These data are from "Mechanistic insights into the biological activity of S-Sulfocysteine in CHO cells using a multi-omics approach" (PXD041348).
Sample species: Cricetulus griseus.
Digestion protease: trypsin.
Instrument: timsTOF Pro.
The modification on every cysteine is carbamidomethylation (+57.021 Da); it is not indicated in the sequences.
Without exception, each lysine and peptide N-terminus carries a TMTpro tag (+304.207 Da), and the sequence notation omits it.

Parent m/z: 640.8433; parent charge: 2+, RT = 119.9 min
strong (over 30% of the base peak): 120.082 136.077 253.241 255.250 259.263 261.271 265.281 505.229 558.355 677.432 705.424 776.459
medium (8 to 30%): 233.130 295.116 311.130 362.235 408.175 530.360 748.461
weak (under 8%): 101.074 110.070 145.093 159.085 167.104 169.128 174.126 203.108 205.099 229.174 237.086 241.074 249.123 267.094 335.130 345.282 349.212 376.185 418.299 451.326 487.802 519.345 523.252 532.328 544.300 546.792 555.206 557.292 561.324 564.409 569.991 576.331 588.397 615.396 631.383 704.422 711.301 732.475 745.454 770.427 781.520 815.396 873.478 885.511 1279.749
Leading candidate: GPVFAPPYE
Confidence: 95%
Close rivals: nothing close
Monoisotopic mass: 1279.6773 Da
Precursor error: -4.1 ppm
Matched intensity: 42%
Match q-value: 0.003
Observed mass: 1279.672 Da
Marked peaks: immonium F at 120.082 | immonium Y at 136.077 | b(1) at 362.235 | y(3) at 408.175 | y(4) at 505.229 | a(3) at 530.360 | b(3) at 558.355 | a(4) at 677.432 | b(4) at 705.424 | a(5) at 748.461 | b(5) at 776.459